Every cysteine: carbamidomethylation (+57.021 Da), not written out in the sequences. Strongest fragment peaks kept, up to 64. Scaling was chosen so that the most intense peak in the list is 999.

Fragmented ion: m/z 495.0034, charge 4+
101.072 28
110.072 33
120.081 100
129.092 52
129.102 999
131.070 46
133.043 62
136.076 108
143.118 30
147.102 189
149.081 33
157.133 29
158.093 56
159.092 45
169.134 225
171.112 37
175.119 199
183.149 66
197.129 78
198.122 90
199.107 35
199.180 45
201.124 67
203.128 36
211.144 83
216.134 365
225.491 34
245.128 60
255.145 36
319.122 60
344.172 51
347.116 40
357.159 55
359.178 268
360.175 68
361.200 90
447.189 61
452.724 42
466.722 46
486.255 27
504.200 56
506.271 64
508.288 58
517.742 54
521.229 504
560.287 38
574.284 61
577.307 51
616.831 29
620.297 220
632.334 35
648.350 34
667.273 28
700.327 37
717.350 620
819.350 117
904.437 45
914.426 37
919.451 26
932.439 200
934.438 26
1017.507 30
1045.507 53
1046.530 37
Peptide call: SKPFSDKEDLLPVCWR
Confidence: firm
Theoretical neutral mass: 1975.9826 Da | Error: +1.0 ppm | Intensity explained: 57% | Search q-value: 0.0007 | Protein match: Intraflagellar transport protein 122 homolog (IFT122, H9CTG6) | Position in protein: 997-1012 | Order not fixed by the main ion series: S1-K2, P3-E8
Identified fragments: 717.350 -> y5+, 521.229 -> y3+, 216.134 -> b2+, 359.178 -> y5++, 169.134 -> internal-PV-CO, 620.297 -> y4+, 175.119 -> y1+, 120.081 -> F immonium, 361.200 -> y2+, 198.122 -> b2-H2O+, 211.144 -> internal-LP, 197.129 -> internal-PV, 183.149 -> internal-LP-CO, 133.043 -> C(cam) immonium, 574.284 -> b10++, 447.189 -> internal-PFSD, 245.128 -> internal-PF, 319.122 -> internal-CW-CO, 504.200 -> y3-NH3+, 158.093 -> y1-NH3+, 357.159 -> internal-PVC, 517.742 -> b9++, 344.172 -> y2-NH3+, 159.092 -> W immonium, 347.116 -> internal-CW, 700.327 -> y5-NH3+, 199.107 -> b2-NH3+, 486.255 -> internal-KEDL, 919.451 -> b8+

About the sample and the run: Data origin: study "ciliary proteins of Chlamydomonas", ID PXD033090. Species sampled: Chlamydomonas reinhardtii. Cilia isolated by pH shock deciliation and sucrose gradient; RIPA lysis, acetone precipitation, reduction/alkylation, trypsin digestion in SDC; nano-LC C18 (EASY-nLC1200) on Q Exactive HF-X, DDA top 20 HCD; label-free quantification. Experimental condition: strain: 21gr (CC-1690, mt+); genotype: wild type; material: cilia. Protease for the digest: trypsin. Fragmentation = HCD.